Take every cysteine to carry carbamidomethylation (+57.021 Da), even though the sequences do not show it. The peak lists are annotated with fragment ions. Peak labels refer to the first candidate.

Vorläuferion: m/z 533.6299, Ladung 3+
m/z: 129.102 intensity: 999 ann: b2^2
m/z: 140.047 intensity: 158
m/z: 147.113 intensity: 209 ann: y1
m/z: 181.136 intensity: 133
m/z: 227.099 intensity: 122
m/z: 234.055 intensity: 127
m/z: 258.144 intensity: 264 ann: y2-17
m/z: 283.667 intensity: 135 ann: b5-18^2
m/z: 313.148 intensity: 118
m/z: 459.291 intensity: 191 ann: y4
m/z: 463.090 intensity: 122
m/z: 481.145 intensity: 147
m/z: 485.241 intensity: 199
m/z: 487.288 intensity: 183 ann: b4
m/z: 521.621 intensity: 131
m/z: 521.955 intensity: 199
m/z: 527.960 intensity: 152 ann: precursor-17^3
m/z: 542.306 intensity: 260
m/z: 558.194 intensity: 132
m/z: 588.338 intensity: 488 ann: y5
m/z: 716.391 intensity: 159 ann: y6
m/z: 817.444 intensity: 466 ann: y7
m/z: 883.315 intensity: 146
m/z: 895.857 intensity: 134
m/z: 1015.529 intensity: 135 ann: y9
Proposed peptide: KKETPPTTQEAIQK (very high, 99%)
Formula: C69H119N19O24; Calculated mass: 1597.8675 Da; Precursor mass error: +0.2 ppm; Intensity explained: 61%; From protein: Charged multivesicular body protein 4b (NEMVEDRAFT_v1g239385, A7RMK0); Organism: Nematostella vectensis; Precursor neutral mass: 1597.868 Da; Residues the ladder does not order: E3-T4, P6-T7, A11-Q13

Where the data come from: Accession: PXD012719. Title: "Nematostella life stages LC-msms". Biological source: Nematostella vectensis. Digestion: trypsin. Note that the data were acquired on Q Exactive with HCD fragmentation.